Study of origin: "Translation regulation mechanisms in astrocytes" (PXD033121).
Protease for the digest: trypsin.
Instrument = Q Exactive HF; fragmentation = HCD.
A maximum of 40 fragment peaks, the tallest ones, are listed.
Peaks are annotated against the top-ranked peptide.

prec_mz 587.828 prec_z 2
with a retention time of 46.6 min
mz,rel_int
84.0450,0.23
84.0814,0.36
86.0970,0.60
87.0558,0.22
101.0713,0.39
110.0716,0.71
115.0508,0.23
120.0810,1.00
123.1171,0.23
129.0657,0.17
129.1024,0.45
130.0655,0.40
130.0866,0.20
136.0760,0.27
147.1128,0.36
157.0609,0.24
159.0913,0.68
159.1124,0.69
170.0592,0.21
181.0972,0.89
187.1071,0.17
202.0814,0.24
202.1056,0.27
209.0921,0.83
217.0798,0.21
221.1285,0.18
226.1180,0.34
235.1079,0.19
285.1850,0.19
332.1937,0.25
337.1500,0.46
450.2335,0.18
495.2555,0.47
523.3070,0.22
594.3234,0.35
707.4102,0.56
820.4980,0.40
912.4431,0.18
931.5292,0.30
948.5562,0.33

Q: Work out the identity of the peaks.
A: y1 = 147.1128 | y3 = 332.1937 | y4 = 495.2555 | y5 = 594.3234 | y6 = 707.4102 | y7 = 820.4980 | y8 = 948.5562 | y9(2+) = 523.3070 | y1-H2O = 129.1024 | y1-NH3 = 130.0866 | y8-NH3 = 931.5292 | b2-H2O = 209.0921 | b3-H2O = 337.1500 | b4-H2O = 450.2335 | imm. Q-NH3 = 84.0450 | imm. K-NH3 = 84.0814 | imm. L/I = 86.0970 | imm. N = 87.0558 | imm. Q = 101.0713 | imm. Y = 136.0760

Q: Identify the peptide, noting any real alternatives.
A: [Acetyl]-SPQLLVYNAK (strong, 85%)

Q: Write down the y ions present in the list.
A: y1, y3, y4, y5, y6, y7, y8 and y9.

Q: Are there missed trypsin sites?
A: There are none.